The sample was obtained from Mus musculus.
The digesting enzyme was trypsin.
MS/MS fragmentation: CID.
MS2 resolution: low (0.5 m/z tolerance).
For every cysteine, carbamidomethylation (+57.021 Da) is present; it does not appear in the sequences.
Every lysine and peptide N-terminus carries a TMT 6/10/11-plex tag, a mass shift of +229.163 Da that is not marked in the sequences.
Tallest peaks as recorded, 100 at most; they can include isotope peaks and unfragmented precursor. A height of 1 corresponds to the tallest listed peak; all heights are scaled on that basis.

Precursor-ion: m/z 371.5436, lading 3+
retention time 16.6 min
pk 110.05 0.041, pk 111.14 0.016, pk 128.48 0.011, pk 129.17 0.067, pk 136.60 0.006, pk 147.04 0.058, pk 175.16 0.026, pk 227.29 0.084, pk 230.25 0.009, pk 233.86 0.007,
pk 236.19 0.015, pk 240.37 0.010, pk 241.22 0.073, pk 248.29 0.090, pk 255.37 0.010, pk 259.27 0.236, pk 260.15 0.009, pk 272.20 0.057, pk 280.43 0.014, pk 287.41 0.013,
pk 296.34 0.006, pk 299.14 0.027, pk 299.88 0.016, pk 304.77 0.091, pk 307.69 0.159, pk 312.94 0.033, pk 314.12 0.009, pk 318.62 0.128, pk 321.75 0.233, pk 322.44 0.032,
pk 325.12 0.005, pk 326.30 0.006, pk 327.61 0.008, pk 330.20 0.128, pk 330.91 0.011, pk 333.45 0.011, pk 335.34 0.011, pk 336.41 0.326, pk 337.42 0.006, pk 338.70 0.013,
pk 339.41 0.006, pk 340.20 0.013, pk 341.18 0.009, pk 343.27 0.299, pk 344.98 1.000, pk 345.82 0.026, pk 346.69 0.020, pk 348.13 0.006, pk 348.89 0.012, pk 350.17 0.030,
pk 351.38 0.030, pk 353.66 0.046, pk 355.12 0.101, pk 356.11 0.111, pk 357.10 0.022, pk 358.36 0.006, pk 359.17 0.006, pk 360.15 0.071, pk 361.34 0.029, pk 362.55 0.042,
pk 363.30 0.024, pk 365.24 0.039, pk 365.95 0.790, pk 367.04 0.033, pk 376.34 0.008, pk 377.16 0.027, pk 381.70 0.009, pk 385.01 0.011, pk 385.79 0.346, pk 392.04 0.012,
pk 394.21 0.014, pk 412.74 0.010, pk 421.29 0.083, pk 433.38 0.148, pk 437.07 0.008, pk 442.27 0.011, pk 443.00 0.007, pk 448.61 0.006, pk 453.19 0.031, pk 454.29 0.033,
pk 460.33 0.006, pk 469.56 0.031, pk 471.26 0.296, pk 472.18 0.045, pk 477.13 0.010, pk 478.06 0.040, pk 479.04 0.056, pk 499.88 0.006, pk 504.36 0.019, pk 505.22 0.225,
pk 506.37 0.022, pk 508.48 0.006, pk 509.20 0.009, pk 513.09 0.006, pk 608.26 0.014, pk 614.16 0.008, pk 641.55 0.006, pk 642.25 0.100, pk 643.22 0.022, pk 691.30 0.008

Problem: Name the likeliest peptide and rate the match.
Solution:
1. FQHQAPR	99%

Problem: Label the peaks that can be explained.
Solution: [(365.95, "prec-H2O+++"), (385.79, "b(4)++"), (343.27, "y(3)"), (471.26, "y(4)"), (321.75, "b(3)++"), (505.22, "b(2)"), (642.25, "b(3)"), (304.77, "y(5)++"), (421.29, "b(5)++"), (272.20, "y(2)"), (472.18, "y(4) isotope"), (110.05, "immonium H"), (175.16, "y(1)"), (643.22, "b(3) isotope"), (506.37, "b(2) isotope")]